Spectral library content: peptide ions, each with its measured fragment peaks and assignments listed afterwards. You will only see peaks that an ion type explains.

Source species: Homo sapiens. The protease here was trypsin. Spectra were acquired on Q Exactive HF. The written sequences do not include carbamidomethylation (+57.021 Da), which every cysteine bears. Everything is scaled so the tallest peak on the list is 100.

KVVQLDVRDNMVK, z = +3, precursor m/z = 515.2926
101.071 4 immonium Q
104.053 13 immonium M
129.102 100 y1-H2O
130.087 30 y1-NH3
147.113 32 y1
211.143 4 b2-NH3
246.179 5 y2
431.234 29 y7^2
485.244 6 int VRDN
491.262 4 y4
584.326 10 b10^2
609.319 5 y10^2
641.334 4 b11-NH3^2
658.852 11 y11^2
861.458 6 y7
976.486 5 y8
1072.545 4 y9-NH3
1089.562 4 y9
How sure: very strong

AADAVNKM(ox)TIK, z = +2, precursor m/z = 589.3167
115.087 80 a2
129.103 92 y1-H2O
130.087 38 y1-NH3
143.082 60 b2
147.113 58 y1
258.109 100 b3
301.151 10 a4
329.146 42 b4
361.244 10 y3
460.766 13 y8^2
557.317 10 precursor-CH4SO^2
686.417 36 y6-CH4SO
750.419 18 y6
971.547 18 y9-CH4SO
How sure: very strong